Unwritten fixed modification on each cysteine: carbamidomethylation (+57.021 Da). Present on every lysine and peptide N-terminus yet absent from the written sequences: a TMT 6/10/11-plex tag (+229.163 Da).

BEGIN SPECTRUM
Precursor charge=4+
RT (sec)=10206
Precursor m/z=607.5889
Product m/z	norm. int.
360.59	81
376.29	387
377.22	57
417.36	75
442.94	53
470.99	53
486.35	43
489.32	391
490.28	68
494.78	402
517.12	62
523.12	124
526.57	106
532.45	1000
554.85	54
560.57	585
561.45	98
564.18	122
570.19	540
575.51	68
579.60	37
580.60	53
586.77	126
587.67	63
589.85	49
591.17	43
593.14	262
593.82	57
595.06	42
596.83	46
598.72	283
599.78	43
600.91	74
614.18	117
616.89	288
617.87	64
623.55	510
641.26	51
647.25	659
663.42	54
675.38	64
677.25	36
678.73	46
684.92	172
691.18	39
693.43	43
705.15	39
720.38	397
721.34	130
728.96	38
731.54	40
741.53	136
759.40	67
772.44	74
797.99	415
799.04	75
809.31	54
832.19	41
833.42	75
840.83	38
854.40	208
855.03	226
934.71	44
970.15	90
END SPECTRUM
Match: ISIFGHSMGGHGALICALK
ID confidence: 99%
Intensity explained: 66% | Cleavages seen: 9 of 18 | Source protein: S-formylglutathione hydrolase (Esd, B0BNE5) | Protein positions: 143-161 | Protein's organism: Rattus norvegicus | Precursor neutral mass: 2426.326 Da
Fragment annotation: 376.29 = y1; 377.22 = y1+i; 489.32 = y2; 490.28 = y2+i; 494.78 = b13^3; 532.45 = b14^3; 560.57 = y3; 561.45 = y3+i; 570.19 = b15^3; 623.55 = b16^3; 647.25 = b17^3; 663.42 = y11^2; 684.92 = b18^3; 720.38 = y4; 721.34 = y4+i; 728.96 = y12^2; 741.53 = b13^2; 772.44 = y13^2; 797.99 = b14^2; 833.42 = y5; 854.40 = b15^2; 970.15 = b17^2

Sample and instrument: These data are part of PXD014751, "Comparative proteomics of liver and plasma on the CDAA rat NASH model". This one is from Rattus norvegicus. The protease used was trypsin. Tandem mass spectra were obtained on Orbitrap Fusion Lumos by means of CID fragmentation. Fragment masses are of low resolution, good to about 0.5 m/z.